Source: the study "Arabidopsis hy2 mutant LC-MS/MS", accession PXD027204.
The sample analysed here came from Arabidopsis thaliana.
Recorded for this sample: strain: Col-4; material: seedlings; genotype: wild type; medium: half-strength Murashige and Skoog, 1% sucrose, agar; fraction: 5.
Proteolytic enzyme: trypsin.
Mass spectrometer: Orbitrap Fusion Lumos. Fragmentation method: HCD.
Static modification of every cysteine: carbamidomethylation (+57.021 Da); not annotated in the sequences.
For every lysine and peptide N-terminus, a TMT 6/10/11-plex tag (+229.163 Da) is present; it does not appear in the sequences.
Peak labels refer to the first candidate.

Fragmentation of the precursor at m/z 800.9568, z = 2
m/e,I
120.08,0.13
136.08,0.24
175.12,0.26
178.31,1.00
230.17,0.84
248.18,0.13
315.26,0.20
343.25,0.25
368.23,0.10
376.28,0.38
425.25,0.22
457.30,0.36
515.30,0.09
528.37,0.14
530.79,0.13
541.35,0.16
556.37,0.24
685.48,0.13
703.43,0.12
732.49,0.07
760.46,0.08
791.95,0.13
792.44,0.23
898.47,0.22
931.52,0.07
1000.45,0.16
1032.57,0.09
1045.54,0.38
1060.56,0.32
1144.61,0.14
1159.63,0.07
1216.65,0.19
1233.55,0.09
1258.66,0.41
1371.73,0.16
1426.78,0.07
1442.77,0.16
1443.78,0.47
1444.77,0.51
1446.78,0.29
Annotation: F immonium at 120.08, y1 at 175.12, tag ion at 230.17, a1 at 315.26, b1 at 343.25, y3-NH3 at 368.23, y4-NH3 at 425.25, b2 at 457.30, a3 at 528.37, y5 at 541.35, b3 at 556.37, b4 at 703.43, b5 at 760.46, prec-H2O²⁺ at 791.95, prec-NH3²⁺ at 792.44, y9 at 898.47, b7 at 931.52, a8 at 1032.57, y10 at 1045.54, b8 at 1060.56, y11 at 1144.61, b9 at 1159.63, b10 at 1216.65, y12 at 1258.66, b12 at 1426.78
Proposed peptide: LNVFGGNEVGPLR - very strong
Modified residues: only the fixed ones
Monoisotopic mass: 1599.8936 Da
Mass error: +3.4 ppm
Matched intensity: 57%
Backbone bonds with an ion: 10 of 12
Order not fixed by the main ion series: G6-N7, P11-L12